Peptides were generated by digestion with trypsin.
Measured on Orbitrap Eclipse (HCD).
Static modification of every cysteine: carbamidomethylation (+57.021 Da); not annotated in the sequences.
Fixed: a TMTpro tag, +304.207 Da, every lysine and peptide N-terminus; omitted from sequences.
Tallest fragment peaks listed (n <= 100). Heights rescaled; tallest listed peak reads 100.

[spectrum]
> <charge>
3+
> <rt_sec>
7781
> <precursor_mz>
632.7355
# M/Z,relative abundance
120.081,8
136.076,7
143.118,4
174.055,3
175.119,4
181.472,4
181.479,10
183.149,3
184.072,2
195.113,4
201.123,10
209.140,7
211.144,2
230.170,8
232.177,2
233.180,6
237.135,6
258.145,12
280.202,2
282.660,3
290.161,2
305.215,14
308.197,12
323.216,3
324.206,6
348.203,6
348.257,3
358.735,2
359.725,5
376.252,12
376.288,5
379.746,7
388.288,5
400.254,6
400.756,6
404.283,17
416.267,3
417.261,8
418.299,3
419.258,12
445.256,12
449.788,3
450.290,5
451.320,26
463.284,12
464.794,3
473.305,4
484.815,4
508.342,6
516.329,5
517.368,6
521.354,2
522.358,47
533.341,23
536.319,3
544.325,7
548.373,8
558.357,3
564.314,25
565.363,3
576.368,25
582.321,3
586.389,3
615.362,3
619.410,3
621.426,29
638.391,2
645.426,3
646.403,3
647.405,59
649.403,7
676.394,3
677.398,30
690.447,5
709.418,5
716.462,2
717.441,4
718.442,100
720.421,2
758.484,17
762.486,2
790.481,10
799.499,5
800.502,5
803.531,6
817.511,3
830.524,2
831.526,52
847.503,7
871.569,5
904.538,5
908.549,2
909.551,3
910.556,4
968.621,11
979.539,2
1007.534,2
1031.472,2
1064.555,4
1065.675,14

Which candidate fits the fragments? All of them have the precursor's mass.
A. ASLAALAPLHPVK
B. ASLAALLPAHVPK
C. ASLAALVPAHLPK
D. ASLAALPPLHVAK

Choose D, ASLAALPPLHVAK.

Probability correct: 99%
Assignments:
ion	m/z
b5	718.442
b4	647.405
b6	831.526
y2	522.358
y3	621.426
y1	451.320
b3	576.368
y7^2+	533.341
y4	758.484
tag ion	305.215
y7	1065.675
int. PPLH	445.256
b2	463.284
b1	376.252
int. LPP	308.197
y6	968.621
int. SL	201.123
a3	548.373
y4^2+	379.746
int. HV-CO	209.140
int. PPLHV	544.325
a6	803.531
int. HV	237.135
int. PLH	348.203
a5	690.447
y5	871.569
y6^2+	484.815
int. PP	195.113
b3-H2O	558.357
int. PPLHVA	615.362
a4	619.410
a1	348.257
int. LP-CO	183.149
b10^2+	638.391
int. LP	211.144